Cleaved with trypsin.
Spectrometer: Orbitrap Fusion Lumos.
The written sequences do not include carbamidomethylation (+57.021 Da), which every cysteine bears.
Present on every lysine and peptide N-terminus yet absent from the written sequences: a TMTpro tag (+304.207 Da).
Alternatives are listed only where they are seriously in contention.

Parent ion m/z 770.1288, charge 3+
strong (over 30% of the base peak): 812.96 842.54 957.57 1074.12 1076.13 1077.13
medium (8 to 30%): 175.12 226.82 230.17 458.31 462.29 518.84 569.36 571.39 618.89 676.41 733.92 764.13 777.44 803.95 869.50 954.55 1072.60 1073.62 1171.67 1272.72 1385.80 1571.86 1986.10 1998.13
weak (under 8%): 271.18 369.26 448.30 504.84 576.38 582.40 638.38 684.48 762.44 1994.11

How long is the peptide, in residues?
16 amino acid residues.

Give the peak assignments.
175.12 [y1] | 458.31 [y4] | 571.39 [y5] | 684.48 [y6] | 842.54 [y8] | 957.57 [y9] | 1072.60 [y10] | 1171.67 [y11] | 1272.72 [y12] | 1385.80 [y13] | 1571.86 [y15] | 369.26 [b1++] | 462.29 [b3++] | 518.84 [b4++] | 569.36 [b5++] | 618.89 [b6++] | 676.41 [b7++] | 733.92 [b8++] | 777.44 [b9++] | 812.96 [b10++] | 869.50 [b11++] | 954.55 [b13++] | 271.18 [y2-NH3] | 803.95 [b10-H2O++] | 764.13 [precursor-H2O+++]

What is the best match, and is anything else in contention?
KGELTVDDSAIIGIIR (very high, 99%)

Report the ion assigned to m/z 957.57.
That peak, m/z 957.57, is y9: the last 9 residues (DSAIIGIIR), charge 1+.

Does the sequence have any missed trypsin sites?
1, after K1.

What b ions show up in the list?
b1, b3, b4, b5, b6, b7, b8, b9, b10, b11 and b13.